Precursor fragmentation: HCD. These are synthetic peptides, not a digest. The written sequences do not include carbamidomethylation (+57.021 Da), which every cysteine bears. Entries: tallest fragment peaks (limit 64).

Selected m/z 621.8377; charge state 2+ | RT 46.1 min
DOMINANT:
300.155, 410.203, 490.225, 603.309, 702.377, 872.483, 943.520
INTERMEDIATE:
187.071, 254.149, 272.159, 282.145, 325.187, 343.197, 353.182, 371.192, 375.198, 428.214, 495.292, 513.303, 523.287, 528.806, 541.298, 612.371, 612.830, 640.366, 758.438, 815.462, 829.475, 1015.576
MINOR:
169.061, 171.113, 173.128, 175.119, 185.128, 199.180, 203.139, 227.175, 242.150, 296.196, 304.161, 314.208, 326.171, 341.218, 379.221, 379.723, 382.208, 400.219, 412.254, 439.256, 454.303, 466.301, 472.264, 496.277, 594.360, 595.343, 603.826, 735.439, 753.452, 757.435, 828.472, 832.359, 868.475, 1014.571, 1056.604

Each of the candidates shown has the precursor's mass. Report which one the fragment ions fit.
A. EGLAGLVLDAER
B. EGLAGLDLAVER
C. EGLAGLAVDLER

A
How many b and y ions match? 20 for A, 14 for B and 14 for C.

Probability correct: 0.99
Annotation: b(2)-H2O at 169.06, int. GL at 171.11, y(1) at 175.12, int. LA at 185.13, b(2) at 187.07, int. GLA at 242.15, a(3) at 272.16, b(3)-H2O at 282.15, b(3) at 300.16, y(2) at 304.16, int. AGLV at 341.22, a(4) at 343.20, b(4)-H2O at 353.18, b(4) at 371.19, y(3) at 375.20, a(5) at 400.22, b(5)-H2O at 410.20, b(5) at 428.21, y(9)^2 at 472.26, y(4) at 490.23, a(6) at 513.30, b(6)-H2O at 523.29, y(10)^2 at 528.81, b(6) at 541.30, y(5) at 603.31, a(7) at 612.37, prec-H2O^2 at 612.83, b(7) at 640.37, y(6) at 702.38, b(8)-H2O at 735.44, b(8) at 753.45, y(7) at 815.46, b(9) at 868.48, y(8) at 872.48, y(9) at 943.52, y(10) at 1056.60